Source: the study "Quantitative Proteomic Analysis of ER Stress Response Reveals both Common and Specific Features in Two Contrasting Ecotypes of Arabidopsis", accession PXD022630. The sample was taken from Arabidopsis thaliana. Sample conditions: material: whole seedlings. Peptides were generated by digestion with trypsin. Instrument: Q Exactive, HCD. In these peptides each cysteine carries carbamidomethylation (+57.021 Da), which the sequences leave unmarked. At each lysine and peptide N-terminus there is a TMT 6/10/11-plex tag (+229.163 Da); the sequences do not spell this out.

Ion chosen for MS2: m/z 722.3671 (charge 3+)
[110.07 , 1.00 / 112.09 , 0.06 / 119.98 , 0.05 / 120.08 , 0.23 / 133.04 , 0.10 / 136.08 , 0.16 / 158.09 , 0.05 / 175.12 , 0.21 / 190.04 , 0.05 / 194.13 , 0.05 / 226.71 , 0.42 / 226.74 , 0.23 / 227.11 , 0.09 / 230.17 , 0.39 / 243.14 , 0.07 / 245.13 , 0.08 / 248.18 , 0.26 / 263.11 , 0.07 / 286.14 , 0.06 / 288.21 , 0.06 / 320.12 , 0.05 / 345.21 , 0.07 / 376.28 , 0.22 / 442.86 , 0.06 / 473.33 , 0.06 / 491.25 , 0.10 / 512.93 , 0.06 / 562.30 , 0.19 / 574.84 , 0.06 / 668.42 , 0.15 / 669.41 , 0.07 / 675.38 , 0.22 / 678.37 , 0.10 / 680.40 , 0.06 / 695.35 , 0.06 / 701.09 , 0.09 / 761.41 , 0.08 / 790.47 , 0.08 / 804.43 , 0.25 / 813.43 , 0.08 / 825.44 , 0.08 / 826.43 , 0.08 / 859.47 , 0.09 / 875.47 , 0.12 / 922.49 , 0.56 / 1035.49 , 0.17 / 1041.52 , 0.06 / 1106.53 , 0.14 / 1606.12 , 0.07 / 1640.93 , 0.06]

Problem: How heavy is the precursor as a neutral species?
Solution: The calculation (m/z − 1.00728) × 3 returns 2164.079 Da.

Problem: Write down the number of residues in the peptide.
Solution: The peptide has 16 residues.

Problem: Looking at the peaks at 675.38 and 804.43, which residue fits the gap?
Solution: That is a gap of 129.05, so it matches glutamate (E) (residue mass 129.04).

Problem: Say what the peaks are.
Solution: 175.12 = y1+, 288.21 = y2+, 678.37 = y5+, 825.44 = y6+, 922.49 = y7+, 491.25 = b2+, 562.30 = b3+, 675.38 = b4+, 804.43 = b5+, 875.47 = b6+, 1035.49 = b7+, 1106.53 = b8+, 158.09 = y1-NH3+, 1041.52 = y8-H2O+, 243.14 = internal LE, 245.13 = internal PF, 110.07 = H immonium, 112.09 = R-NH3 immonium, 120.08 = F immonium, 133.04 = C(cam) immonium, 230.17 = tag ion

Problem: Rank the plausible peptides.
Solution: CTALEACAHPFFNELR
Estimated probability: 99%

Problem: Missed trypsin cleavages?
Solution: No, none.

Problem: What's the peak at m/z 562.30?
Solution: Ion: b3+. m/z: 562.30. Corresponds to the first 3 residues (CTA), charge 1+.